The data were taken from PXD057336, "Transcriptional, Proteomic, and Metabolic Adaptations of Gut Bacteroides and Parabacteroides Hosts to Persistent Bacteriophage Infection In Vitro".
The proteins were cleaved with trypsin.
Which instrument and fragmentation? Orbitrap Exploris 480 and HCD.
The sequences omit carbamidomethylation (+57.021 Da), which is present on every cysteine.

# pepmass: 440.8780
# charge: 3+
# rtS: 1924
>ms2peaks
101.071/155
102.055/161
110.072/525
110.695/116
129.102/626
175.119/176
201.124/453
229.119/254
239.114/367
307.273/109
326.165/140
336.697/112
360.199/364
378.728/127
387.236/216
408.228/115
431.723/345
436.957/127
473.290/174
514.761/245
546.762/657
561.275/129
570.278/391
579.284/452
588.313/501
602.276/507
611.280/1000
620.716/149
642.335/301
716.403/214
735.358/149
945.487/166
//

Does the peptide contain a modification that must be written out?
Yes, the following: oxidation on M3.

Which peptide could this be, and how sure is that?
VEM[Oxidation]NDKDLGQR, probability 99%

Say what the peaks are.
101.07 (imm. Q); 102.06 (imm. E); 175.12 (y1+); 201.12 (a2+); 229.12 (b2+); 360.20 (y3+); 473.29 (y4+); 514.76 (y9-CH4SO++); 546.76 (y9++); 579.28 (y10-CH4SO++); 588.31 (y5+); 602.28 (y10-H2O++); 611.28 (y10++); 716.40 (y6+); 945.49 (y8+)

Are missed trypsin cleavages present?
Yes, 1; the enzyme did not cut after K6.